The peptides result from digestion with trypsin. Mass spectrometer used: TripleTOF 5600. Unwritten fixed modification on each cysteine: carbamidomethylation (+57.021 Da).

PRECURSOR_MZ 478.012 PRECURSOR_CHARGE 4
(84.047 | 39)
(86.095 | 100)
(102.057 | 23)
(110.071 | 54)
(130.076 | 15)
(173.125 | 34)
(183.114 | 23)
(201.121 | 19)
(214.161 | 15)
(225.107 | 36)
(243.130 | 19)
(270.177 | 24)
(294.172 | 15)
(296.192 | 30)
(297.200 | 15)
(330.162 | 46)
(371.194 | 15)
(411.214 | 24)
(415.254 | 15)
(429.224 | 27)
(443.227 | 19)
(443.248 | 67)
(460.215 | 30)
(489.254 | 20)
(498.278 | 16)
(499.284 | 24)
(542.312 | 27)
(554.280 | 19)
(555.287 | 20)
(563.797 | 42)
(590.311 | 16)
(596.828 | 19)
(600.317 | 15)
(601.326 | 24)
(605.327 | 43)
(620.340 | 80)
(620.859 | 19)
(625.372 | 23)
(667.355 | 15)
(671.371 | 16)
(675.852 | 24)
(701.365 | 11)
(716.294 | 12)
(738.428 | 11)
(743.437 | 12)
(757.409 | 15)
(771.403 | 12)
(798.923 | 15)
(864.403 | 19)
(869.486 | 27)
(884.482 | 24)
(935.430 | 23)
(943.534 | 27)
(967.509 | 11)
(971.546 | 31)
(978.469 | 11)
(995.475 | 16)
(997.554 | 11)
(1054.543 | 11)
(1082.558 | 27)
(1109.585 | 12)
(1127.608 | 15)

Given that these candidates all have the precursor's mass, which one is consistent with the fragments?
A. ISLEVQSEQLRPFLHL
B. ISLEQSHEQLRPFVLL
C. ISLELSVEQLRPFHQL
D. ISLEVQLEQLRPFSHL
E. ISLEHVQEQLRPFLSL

Result: D, ISLEVQLEQLRPFSHL. Matched b and y ions stand at 6 for A, 2 for B, 2 for C, 9 for D and 3 for E.

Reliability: secure, 99%
Annotation:
* 86.095 = Imm-L/I
* 620.340 = y10^2+
* 443.248 = b4
* 110.071 = Imm-H
* 330.162 = internal-SLE
* 563.797 = y9^2+
* 173.125 = a2
* 296.192 = b3-H2O
* 869.486 = y7
* 542.312 = b5
* 499.284 = y8^2+
* 675.852 = y11-NH3^2+
* 183.114 = b2-H2O
* 555.287 = y9-NH3^2+
* 201.121 = b2
* 243.130 = y4-H2O^2+
* 415.254 = a4
* 600.317 = y5
* 1109.585 = y9-NH3
* 997.554 = y8